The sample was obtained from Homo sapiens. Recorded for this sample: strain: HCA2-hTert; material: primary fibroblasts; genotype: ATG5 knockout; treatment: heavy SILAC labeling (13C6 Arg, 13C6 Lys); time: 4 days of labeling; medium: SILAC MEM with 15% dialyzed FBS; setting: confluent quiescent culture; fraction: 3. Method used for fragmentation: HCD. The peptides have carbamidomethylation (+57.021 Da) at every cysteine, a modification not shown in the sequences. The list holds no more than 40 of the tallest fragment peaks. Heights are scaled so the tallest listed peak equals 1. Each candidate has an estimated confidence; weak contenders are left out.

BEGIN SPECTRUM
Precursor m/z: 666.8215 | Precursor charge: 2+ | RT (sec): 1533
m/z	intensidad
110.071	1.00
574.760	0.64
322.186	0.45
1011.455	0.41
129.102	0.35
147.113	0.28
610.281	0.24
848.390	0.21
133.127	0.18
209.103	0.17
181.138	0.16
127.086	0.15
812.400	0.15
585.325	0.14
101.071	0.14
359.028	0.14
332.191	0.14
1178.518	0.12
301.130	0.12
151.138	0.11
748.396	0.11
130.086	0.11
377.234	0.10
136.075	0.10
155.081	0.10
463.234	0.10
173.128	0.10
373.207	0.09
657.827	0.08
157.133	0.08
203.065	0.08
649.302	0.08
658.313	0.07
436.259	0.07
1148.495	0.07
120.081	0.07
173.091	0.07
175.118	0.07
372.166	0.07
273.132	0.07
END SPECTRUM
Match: IAHYEQQMGQK (99%)
PTMs: none | Formula: C57H89N17O18S | Calculated monoisotopic mass: 1331.6292 Da | Precursor error: -0.6 ppm | Cleavages seen: 7 of 10 | Neutral mass: 1331.628 Da
What each peak is: 147.11 [y1] | 332.19 [y3] | 463.23 [y4] | 848.39 [y7] | 1011.46 [y8] | 574.76 [y9++] | 610.28 [y10++] | 322.19 [b3] | 129.10 [y1-H2O] | 130.09 [y1-NH3] | 157.13 [a2] | 658.31 [prec-NH3++] | 209.10 [internal AH] | 273.13 [internal HY-CO] | 301.13 [internal HY] | 372.17 [internal AHY] | 101.07 [imm(Q)] | 110.07 [imm(H)] | 136.08 [imm(Y)]